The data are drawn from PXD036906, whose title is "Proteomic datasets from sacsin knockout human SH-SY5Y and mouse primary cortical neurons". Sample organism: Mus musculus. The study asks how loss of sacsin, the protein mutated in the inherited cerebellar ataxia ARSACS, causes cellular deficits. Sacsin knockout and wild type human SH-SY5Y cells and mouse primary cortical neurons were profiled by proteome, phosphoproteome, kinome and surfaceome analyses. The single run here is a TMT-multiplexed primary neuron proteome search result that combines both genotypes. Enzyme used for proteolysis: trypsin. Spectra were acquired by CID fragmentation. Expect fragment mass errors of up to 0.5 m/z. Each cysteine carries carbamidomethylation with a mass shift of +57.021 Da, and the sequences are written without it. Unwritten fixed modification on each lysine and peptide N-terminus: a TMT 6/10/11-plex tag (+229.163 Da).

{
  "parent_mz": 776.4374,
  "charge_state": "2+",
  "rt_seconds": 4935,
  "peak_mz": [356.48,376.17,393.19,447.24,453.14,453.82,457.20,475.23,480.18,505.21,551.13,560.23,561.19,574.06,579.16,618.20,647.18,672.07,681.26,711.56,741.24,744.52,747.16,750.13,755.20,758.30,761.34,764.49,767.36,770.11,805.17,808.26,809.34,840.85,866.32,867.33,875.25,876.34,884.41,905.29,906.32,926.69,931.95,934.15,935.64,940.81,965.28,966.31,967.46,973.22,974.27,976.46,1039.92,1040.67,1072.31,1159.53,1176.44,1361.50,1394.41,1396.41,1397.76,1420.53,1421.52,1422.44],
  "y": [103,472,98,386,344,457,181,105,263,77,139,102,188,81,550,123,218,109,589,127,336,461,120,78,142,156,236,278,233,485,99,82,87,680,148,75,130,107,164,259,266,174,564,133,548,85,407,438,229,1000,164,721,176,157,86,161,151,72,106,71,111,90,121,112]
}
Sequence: YSVPEELEK (very high, 99%)
Elemental formula: C65[13C]8H116N12[15N]2O22
Mass error: +0.3 ppm
Explained intensity: 26%
Bonds covered: 7 of 8
Neutral mass: 1550.860 Da
Fragment annotation:
- y1, 376.17
- b1, 393.19
- b2, 480.18
- y2, 505.21
- a3, 551.13
- b3-18, 561.19
- b3, 579.16
- y3, 618.20
- y4, 747.16
- prec-18(2+), 767.36
- b5, 805.17
- y6, 973.22
- y6+i, 974.27
- y7, 1072.31
- y8, 1159.53
- b8, 1176.44